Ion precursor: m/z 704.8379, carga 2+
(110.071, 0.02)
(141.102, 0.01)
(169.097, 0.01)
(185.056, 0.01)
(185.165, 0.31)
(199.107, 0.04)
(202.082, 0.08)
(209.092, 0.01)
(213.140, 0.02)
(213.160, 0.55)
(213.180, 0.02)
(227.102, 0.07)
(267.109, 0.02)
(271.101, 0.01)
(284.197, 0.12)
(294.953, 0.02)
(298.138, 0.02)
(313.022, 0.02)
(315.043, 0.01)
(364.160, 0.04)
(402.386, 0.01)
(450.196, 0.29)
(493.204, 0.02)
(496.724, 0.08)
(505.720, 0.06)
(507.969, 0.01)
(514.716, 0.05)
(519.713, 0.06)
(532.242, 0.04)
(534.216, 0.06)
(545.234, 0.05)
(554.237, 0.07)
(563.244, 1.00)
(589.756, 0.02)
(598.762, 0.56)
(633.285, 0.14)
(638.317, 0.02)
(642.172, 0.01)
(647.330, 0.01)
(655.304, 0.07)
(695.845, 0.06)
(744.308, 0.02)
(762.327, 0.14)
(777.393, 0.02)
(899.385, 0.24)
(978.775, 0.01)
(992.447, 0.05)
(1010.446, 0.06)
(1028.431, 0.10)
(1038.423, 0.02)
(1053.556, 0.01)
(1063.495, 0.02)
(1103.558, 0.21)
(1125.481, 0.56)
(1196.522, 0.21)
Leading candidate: VLAPEHEVREDD (very strong, 99%)
Monoisotopic mass: 1407.6630 Da | Mass error: -1.3 ppm | Matched intensity: 83% | Species: Homo sapiens | Neutral mass: 1407.661 Da
Annotated peaks:
mz,ion
110.071,Imm-H
141.102,int(AP-CO)
169.097,int(AP)
185.165,a_2
199.107,int(PE-CO)
209.092,int(PE-H2O)
213.160,b_2
227.102,int(PE)
267.109,int(EH)
284.197,b_3
298.138,int(APE)
364.160,int(PEH)
450.196,y_7^2
493.204,int(PEHE)
514.716,y_8^2
534.216,y_4
554.237,y_9-H2O^2
563.244,y_9^2
589.756,y_10-H2O^2
598.762,y_10^2
633.285,y_5
638.317,b_11^2
655.304,y_11^2
762.327,y_6
899.385,y_7
1028.431,y_8
1125.481,y_9
1196.522,y_10

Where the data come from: The sample was prepared from Homo sapiens. Peptide fragmentation: HCD.